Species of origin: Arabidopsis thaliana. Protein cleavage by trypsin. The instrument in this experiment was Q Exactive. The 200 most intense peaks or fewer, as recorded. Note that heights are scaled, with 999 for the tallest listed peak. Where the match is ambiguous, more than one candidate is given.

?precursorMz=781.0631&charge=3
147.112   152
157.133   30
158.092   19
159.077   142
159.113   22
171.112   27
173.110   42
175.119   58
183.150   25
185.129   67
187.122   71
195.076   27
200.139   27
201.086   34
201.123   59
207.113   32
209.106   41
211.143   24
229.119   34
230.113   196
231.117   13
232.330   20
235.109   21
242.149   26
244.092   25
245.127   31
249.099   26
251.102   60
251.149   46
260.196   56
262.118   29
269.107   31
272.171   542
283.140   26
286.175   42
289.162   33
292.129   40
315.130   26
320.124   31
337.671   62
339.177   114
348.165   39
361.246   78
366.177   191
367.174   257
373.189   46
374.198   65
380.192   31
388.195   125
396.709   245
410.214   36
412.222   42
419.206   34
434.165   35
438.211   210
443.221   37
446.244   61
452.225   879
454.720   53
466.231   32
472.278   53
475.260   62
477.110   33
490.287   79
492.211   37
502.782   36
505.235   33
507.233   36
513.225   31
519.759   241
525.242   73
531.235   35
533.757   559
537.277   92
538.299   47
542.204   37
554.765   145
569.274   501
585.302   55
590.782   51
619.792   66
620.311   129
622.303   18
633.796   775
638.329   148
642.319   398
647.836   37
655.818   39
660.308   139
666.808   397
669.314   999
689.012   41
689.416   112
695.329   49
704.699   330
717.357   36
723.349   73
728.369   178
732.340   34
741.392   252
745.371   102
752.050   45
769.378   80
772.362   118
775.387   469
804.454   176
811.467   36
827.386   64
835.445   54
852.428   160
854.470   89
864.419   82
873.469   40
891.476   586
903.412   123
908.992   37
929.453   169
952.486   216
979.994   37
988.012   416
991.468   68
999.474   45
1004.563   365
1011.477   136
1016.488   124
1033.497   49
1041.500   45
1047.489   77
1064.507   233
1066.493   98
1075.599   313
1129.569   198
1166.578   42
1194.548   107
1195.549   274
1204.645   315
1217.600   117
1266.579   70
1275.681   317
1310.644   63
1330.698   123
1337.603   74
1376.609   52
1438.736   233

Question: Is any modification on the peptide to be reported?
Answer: No, there is none to report.

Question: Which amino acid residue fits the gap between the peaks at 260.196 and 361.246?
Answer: The spacing comes out at 101.050. That corresponds to threonine (T), residue mass 101.048.

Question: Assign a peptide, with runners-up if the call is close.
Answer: SAAHASLHQYAEALSDAKETIK (very high, 99%)

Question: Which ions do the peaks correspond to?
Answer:
147.112  y1
157.133  internal AL-CO
159.077  b2
185.129  internal AL
200.139  internal AK
201.086  internal AE
201.123  internal SL
207.113  internal YA-CO
230.113  b3
231.117  b3 isotope
235.109  internal YA
251.149  internal LH
260.196  y2
292.129  internal QY
339.177  a4
361.246  y3
367.174  b4
388.195  b8++
410.214  a5
438.211  b5
443.221  b9-H2O++
446.244  y8++
452.225  b9++
472.278  y4-H2O
490.287  y4
492.211  internal QYAE
502.782  y9++
507.233  b6-H2O
525.242  b6
533.757  b10++
538.299  y10++
569.274  b11++
620.311  b7-H2O
633.796  b12++
638.329  b7
660.308  b13-H2O++
669.314  b13++
689.416  y6
704.699  y19+++
717.357  b14-NH3++
752.050  y21+++
769.378  b15++
775.387  b8
804.454  y7
852.428  y15++
873.469  y8-H2O
891.476  y8
908.992  y16++
952.486  y17++
988.012  y18++
1004.563  y9
1041.500  b20++
1066.493  b10
1075.599  y10
1204.645  y11
1266.579  b12
1275.681  y12
1337.603  b13
1438.736  y13